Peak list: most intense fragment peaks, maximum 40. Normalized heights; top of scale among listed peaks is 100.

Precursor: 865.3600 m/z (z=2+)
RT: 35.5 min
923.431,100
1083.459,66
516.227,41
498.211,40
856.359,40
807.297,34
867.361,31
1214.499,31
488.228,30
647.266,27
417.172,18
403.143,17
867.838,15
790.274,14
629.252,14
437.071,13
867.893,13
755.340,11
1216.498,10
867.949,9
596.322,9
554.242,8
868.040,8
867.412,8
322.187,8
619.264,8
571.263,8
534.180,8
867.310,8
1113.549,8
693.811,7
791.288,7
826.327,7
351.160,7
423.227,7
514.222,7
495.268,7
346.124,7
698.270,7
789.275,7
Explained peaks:
322.187,y2
346.124,b3
403.143,b4
423.227,y3
488.228,a5
498.211,b5-H2O
516.227,b5
629.252,b6-H2O
647.266,b6
755.340,y6
789.275,b7-H2O
790.274,b7-NH3
807.297,b7
856.359,precursor-H2O^2
923.431,y8
1083.459,y9
1214.499,y10
Sequences that fit: {"TEN(deam)GLMC(cam)PAC(cam)TATFR": "95%"}
Monoisotopic mass: 1728.7270 Da; Error: -12.4 ppm; Backbone bonds with an ion: 8 of 14

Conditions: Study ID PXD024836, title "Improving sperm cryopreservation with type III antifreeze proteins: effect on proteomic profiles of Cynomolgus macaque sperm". Sample details: organism: Macaca fascicularis; material: sperm. Proteins were digested with trypsin. Instrument of acquisition: timsTOF Pro.